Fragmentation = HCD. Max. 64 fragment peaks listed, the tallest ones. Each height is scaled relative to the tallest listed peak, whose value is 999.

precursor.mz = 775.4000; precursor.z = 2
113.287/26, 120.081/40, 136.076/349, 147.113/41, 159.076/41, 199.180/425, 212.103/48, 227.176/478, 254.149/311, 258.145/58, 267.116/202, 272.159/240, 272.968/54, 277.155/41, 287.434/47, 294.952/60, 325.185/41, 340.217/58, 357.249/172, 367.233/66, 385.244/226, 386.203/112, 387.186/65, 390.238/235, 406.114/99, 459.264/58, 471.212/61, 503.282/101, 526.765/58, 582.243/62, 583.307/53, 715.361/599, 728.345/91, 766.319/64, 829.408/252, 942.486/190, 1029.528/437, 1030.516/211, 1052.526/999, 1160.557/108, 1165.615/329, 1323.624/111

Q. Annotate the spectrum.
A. 147.113 (y(1)), 503.282 (y(4)), 715.361 (y(6)), 829.408 (y(7)), 942.486 (y(8)), 1029.528 (y(9)), 1160.557 (y(10)), 1323.624 (y(11)), 227.176 (b(2)), 390.238 (b(3)), 258.145 (y(2)-H2O), 386.203 (y(3)-H2O), 387.186 (y(3)-NH3), 199.180 (a(2)), 212.103 (int. NP), 277.155 (int. LY), 325.185 (int. LNP), 136.076 (Imm-Y)

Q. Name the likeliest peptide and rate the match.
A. LLYMSLNPDVQEK, probability 99%

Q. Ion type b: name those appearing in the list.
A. b2 and b3.

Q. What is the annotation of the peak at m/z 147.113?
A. m/z 147.113 is identified as y(1), representing the last residue (K), charge 1+.

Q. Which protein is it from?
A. Cytochrome P450 2U1 (CYP2U1, Q7Z449), residues 365 to 377.